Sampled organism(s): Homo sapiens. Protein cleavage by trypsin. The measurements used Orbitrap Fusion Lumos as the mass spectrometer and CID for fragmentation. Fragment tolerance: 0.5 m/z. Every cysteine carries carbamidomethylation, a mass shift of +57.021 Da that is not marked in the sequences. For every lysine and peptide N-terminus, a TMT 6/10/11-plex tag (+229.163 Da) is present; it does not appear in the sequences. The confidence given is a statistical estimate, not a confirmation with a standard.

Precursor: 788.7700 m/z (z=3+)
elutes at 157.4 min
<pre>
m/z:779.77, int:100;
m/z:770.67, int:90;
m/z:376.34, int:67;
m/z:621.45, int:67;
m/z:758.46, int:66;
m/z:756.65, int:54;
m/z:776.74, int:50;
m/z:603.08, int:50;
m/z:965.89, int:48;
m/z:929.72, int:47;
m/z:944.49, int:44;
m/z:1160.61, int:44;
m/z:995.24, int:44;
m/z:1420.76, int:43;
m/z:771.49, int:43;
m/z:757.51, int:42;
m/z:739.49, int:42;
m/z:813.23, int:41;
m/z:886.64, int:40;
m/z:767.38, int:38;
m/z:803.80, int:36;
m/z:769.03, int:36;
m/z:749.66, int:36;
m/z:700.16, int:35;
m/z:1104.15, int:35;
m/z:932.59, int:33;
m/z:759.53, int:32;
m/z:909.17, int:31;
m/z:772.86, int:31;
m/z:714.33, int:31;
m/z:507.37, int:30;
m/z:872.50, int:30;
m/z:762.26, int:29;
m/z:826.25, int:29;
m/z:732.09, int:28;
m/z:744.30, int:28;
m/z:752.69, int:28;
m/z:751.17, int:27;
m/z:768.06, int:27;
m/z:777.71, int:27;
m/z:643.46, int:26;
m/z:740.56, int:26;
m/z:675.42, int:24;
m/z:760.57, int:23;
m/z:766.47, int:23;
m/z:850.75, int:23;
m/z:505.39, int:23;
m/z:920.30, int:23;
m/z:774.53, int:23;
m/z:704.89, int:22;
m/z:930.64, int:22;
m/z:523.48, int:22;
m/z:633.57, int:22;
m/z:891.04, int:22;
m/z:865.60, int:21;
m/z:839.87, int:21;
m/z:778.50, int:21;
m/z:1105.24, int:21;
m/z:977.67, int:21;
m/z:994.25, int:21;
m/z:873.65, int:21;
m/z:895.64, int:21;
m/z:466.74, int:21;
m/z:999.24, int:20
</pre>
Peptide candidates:
#1 TLQAAAFLDFLWHNMK 99%
Monoisotopic mass: 2363.2866 Da
Error: +0.7 ppm
Bond coverage: 10 of 15
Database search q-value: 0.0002
Source protein: Transducin beta-like protein 3 (TBL3, Q12788)
Location: 774-789
Measured neutral mass: 2363.288 Da
Order taken from the database: T1-A4, A6-F7, F10-L11
Labelled peaks: 376.34 y1, 621.45 y3, 758.46 y4, 603.08 y7^2, 929.72 b14^2, 944.49 y5, 1160.61 b9, 995.24 b15^2, 1420.76 b11, 803.80 b12^2, 932.59 b7, 759.53 y4+i, 714.33 b5, 507.37 y2, 872.50 b13^2, 826.25 y11^2, 643.46 b4, 523.48 b8^2